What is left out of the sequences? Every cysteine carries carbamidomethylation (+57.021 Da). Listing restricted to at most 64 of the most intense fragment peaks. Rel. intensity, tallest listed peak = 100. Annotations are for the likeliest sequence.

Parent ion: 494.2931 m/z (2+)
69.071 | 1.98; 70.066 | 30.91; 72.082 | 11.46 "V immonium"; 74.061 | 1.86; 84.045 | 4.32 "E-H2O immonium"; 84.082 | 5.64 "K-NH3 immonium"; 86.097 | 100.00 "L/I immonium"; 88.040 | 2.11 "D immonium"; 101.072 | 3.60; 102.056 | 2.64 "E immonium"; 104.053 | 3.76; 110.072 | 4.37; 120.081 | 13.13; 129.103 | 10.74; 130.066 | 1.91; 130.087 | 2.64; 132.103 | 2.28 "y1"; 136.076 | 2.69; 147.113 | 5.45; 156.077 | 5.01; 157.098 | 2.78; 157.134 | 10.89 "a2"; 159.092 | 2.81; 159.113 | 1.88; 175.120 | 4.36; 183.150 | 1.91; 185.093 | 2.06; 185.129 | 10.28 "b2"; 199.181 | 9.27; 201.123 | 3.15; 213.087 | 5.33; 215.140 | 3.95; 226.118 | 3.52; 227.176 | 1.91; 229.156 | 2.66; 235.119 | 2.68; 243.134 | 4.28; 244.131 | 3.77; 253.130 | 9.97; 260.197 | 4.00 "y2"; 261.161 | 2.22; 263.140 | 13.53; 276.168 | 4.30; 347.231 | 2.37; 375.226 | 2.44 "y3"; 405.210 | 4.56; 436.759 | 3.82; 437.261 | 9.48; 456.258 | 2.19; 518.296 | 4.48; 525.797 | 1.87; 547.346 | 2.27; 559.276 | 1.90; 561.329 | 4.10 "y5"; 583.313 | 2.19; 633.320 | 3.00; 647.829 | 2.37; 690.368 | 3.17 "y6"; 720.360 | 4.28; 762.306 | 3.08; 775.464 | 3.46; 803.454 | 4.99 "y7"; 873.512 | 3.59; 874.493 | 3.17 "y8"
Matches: {"LALESVDKL": "90%"}
Calculated monoisotopic mass: 986.5648 Da; Precursor mass error: +6.9 ppm; Matched intensity: 43%; Protein match: Maestro heat-like repeat-containing protein family member 1 (NEMVEDRAFT_v1g89449, A7RPZ1); Residues: 769-777; Cleavage: one end was not made by the enzyme; Order taken from the database: S5-V6

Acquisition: The biological source of the sample is Nematostella vectensis. Sample conditions: material: whole polyps (3 females pooled); strain: North Carolina population; treatment: control (20 °C, normal conditions). Protease used: trypsin. Which instrument and fragmentation? Q Exactive and HCD.